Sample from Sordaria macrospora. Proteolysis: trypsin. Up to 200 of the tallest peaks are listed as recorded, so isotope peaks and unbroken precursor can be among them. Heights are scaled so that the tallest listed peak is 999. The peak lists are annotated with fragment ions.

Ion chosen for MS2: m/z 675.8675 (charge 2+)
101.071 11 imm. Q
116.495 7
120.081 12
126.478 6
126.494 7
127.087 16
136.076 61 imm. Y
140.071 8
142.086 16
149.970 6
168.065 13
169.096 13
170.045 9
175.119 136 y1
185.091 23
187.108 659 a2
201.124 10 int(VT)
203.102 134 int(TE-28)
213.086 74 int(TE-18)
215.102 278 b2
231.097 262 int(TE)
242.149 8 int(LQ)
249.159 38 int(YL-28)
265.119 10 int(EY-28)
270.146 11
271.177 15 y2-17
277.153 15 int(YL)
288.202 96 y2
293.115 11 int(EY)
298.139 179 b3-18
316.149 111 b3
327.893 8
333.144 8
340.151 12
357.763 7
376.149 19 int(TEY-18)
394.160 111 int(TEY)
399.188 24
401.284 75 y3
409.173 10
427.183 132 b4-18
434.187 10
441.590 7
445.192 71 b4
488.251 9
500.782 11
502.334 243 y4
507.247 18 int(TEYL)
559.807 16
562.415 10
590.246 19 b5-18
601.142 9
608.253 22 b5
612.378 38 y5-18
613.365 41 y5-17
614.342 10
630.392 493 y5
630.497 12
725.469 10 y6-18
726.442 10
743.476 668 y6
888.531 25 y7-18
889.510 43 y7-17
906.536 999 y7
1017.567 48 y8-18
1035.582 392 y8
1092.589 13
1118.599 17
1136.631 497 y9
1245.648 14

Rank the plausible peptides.
DVTEYLQTLLR
Certainty: 0.99